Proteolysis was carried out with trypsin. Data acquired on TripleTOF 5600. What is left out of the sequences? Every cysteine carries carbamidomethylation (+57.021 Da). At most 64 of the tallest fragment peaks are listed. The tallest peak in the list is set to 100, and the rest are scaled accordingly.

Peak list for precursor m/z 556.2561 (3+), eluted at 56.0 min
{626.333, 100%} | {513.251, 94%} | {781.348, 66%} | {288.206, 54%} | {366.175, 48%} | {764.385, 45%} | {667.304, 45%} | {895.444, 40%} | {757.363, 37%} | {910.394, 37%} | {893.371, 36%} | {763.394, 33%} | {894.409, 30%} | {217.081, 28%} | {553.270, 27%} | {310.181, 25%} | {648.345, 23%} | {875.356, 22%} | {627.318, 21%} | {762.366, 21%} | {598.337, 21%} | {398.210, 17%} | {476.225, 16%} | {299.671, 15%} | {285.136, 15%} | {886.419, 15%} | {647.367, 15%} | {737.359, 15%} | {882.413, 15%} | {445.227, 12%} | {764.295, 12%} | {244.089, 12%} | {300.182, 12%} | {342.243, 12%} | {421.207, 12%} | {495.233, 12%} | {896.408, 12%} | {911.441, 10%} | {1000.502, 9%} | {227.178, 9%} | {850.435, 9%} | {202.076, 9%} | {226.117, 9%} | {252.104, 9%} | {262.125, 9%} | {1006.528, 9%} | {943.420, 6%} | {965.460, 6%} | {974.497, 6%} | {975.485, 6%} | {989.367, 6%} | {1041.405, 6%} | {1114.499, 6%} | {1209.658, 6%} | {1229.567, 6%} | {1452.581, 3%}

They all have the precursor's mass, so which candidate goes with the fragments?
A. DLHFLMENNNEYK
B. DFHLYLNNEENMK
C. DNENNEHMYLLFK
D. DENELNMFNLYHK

DLHFLMENNNEYK, candidate A. Matches (b and y ions) = 11 for A, 1 for B, 0 for C and 0 for D.

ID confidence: high
Fragment annotation: 285.136 internal HF | 310.181 y2 | 366.175 b3 | 421.207 y3-H2O | 495.233 b4-H2O | 513.251 b4 | 553.270 y4 | 598.337 a5 | 626.333 b5 | 667.304 y5 | 757.363 b6 | 781.348 y6 | 886.419 b7 | 893.371 y7-NH3 | 910.394 y7 | 1114.499 b9